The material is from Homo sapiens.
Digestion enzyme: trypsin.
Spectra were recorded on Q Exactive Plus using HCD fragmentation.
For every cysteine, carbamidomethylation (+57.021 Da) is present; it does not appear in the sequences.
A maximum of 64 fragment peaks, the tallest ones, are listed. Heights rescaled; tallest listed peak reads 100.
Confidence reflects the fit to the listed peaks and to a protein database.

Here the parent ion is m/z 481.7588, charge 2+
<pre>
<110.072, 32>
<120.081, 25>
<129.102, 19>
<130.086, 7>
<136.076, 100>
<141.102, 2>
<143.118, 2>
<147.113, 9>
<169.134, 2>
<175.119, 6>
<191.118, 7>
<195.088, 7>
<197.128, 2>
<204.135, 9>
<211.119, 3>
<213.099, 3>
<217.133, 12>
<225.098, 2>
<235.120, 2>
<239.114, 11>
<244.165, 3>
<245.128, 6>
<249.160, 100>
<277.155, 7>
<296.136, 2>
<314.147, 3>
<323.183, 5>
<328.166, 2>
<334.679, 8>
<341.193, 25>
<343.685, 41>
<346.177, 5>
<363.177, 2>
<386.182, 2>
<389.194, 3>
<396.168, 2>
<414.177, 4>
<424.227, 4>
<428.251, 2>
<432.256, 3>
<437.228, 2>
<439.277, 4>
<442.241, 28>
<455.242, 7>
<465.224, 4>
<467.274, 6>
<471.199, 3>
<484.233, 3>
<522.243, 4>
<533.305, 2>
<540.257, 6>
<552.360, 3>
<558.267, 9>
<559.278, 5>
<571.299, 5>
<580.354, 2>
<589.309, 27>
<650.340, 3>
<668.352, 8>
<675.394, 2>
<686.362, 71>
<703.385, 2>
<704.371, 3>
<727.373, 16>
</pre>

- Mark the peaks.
  y1 147.113; y2 204.135; y3 341.193; y4 442.241; y5 589.309; y6 686.362; y6++ 343.685; b2 277.155; y1-H2O 129.102; y1-NH3 130.086; y3-H2O 323.183; y4-H2O 424.227; y5-H2O 571.299; y6-H2O 668.352; y6-H2O++ 334.679; a2 249.160; internal HG 195.088; internal TH-CO 211.119; internal PF-CO 217.133; internal TH 239.114; internal PF 245.128; internal THG 296.136; internal PFT-H2O 328.166; internal PFT 346.177; internal FTH 386.182; internal PFTHG 540.257; immonium H 110.072; immonium F 120.081; immonium Y 136.076

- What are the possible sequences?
  1. YIPFTHGK, near certain